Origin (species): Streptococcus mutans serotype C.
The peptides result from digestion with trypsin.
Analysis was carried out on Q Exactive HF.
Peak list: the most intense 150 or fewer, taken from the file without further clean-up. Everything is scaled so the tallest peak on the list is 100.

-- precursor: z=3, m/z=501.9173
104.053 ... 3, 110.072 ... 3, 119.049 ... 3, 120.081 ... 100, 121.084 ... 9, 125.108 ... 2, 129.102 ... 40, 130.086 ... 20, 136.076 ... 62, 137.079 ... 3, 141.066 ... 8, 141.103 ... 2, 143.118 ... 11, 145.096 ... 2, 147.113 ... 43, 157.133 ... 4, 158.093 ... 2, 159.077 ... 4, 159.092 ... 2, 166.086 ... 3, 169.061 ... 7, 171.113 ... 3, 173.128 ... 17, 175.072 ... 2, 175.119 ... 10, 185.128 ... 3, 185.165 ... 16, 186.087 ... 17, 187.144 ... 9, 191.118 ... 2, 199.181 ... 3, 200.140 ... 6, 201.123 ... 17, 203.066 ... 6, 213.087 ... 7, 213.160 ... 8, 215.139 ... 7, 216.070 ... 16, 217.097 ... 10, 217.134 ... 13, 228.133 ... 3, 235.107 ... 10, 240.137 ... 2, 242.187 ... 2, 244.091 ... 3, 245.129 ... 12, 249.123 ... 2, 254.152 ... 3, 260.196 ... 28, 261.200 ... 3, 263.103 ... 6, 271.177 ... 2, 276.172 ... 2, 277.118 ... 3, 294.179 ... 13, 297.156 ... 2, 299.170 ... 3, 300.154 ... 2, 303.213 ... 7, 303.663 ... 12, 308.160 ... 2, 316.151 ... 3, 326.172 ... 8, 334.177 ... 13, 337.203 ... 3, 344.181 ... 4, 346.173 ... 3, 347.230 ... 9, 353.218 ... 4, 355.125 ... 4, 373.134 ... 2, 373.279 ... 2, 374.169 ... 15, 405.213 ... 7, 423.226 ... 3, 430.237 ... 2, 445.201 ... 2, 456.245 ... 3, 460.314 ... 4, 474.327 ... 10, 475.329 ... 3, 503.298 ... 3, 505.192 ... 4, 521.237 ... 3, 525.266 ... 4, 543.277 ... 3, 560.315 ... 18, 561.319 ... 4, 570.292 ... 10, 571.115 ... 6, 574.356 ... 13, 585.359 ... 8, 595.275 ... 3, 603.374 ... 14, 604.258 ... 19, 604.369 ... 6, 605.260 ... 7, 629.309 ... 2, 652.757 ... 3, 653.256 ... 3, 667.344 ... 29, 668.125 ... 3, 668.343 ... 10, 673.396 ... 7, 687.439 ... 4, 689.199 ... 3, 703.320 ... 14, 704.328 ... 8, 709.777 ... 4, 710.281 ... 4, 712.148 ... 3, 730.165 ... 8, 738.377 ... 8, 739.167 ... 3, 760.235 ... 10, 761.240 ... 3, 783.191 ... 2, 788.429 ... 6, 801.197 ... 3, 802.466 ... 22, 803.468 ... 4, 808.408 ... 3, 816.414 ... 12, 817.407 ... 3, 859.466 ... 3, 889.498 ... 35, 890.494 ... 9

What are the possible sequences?
#1 IVSDSTYAPFEFK (confidence 0.99)

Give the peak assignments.
y1+ = 147.11; y2+ = 294.18; y3+ = 423.23; y4+ = 570.29; y5+ = 667.34; y5++ = 334.18; y6+ = 738.38; b2+ = 213.16; y1-H2O+ = 129.10; y1-NH3+ = 130.09; y2-H2O+ = 276.17; y3-H2O+ = 405.21; a2+ = 185.17; int. PFE = 374.17; int. PFEF = 521.24; F immonium = 120.08; Y immonium = 136.08; F immonium 13C = 121.08; Y immonium 13C = 137.08; y5+ 13C = 668.34

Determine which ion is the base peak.
Ion: F immonium. m/z: 120.081. Corresponds to the immonium ion of phenylalanine.

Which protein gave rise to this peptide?
ABC transporter substrate-binding protein/permease (IGS65_004085, A0AAX1K5A2), residues 30 to 42.

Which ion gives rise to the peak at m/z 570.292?
m/z 570.292 corresponds to y4+, i.e. the last 4 residues (FEFK), charge 1+.